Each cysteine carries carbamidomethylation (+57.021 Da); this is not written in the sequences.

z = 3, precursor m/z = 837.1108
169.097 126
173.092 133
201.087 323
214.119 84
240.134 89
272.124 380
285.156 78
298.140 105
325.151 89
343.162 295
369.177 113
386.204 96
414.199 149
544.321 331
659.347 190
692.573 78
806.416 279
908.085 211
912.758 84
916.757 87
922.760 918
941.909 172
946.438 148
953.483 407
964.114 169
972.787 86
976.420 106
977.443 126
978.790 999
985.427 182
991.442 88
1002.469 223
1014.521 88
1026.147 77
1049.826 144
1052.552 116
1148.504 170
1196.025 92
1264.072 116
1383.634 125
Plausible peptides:
  LSQAVEEDLIVGLQGLDLNPETR - uncertain, 60%
  anything else - uncertain, 40%
Peak identities: {"414.199": "y7-17^2+", "1014.521": "y9"}

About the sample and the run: Species of origin: Cricetulus griseus. Experimental condition: strain: CHO-K1GS (non-antibody producing); material: cell pellet; medium: CD FortiCHO with 4 mM L-glutamine; treatment: cycloheximide before harvest; dose: 100 µg/ml for 5 min; time: 96 h (exponential phase). Proteins were digested with trypsin. The measurements used Orbitrap Eclipse as the mass spectrometer and HCD for fragmentation.